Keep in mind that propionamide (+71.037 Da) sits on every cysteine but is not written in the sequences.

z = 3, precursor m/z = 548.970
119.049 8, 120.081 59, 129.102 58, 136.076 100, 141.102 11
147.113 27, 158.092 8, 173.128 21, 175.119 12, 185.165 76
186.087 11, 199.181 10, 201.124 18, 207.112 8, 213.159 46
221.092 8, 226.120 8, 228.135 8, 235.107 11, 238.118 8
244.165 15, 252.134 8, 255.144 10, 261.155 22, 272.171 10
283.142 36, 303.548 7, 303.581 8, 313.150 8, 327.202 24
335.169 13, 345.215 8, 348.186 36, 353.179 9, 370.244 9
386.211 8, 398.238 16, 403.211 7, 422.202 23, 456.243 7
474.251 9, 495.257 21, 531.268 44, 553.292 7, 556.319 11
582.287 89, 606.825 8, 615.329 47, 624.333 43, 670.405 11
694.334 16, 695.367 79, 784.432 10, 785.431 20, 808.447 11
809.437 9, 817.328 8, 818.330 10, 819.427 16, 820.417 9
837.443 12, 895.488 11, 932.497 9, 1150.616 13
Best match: VLNAPPGTSLISFSNK
Certainty: 99%
Chemical formula: C74H121N19O23 | Calculated monoisotopic mass: 1643.8883 Da | Matched intensity: 66% | Bonds covered: 12 of 15 | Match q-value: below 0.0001 | Source protein: Alanine--glyoxylate aminotransferase (AGXT, A7MBF1) | Organism: Bos taurus | Observed mass: 1643.888 Da
Marked peaks: Imm-F = 120.081, y1-H2O = 129.102, y1 = 147.113, internal NA-CO = 158.092, internal SL-CO = 173.128, a2 = 185.165, internal NA = 186.087, internal SL = 201.124, internal SF-CO = 207.112, b2 = 213.159, internal LN = 228.135, internal SF = 235.107, internal PPG = 252.134, y2 = 261.155, internal NAP = 283.142, b3 = 327.202, y3 = 348.186, internal PPGT = 353.179, a4 = 370.244, b4 = 398.238, internal PGTSL = 456.243, y4 = 495.257, y5 = 582.287, y12-H2O++ = 615.329, y12++ = 624.333, y6 = 695.367, y7 = 808.447, b9-H2O = 819.427, b9-NH3 = 820.417, b9 = 837.443, y8 = 895.488, y11 = 1150.616
Looks chimeric with: TPDFESTGLYGAMPR (3+, m/z 547.92): y1 = 175.119, y2 = 272.171, y3 = 403.211, y4 = 474.251, y5 = 531.268, y6 = 694.334

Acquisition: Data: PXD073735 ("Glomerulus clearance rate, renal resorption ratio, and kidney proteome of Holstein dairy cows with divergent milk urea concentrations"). Taxon: Bos taurus. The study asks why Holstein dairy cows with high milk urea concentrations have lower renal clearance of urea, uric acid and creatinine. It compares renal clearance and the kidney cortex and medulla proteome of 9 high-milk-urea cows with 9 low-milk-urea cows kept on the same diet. Experimental condition: strain: German Holstein; material: kidney cortex and medulla; medium: total mixed ration, 15% crude protein. Proteolysis: trypsin. MS instrument: Q Exactive HF.